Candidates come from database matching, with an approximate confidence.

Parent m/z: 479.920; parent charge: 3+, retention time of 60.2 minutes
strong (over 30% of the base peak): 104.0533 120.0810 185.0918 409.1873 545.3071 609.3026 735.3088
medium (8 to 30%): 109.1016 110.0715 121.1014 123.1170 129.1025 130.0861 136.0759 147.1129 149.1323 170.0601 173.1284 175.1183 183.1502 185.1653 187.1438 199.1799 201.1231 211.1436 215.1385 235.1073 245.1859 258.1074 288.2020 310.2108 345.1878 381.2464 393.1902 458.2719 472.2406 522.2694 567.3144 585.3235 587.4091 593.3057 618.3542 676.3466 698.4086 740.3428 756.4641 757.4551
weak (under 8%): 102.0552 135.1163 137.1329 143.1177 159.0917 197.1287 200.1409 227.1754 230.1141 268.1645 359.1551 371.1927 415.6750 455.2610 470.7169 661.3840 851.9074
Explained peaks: [(175.1183, "y1 +R"), (409.1873, "y3 +SM(+15.99)"), (522.2694, "y4 +L"), (609.3026, "y5 +S"), (740.3428, "y6 +M"), (215.1385, "b2 +LT"), (472.2406, "b4 +QE"), (585.3235, "b5 +L"), (698.4086, "b6 +L"), (345.1878, "y3-CH4SO"), (458.2719, "y4-CH4SO"), (545.3071, "y5-CH4SO"), (676.3466, "y6-CH4SO"), (197.1287, "b2-H2O"), (567.3144, "b5-H2O"), (187.1438, "a2"), (359.1551, "TQE internal"), (371.1927, "QEL internal"), (102.0552, "Imm-E"), (104.0533, "Imm-M")]
First choice: LTQELLMSLSM(+15.99)R 0.99
Molecular formula: C60H108N16O20S2
Bond coverage: 8 of 11
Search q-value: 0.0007

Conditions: Taxonomy: Psylliodes chrysocephalus. Protein cleavage by trypsin. Mass spectrometer: Q Exactive. Fragmentation method: HCD.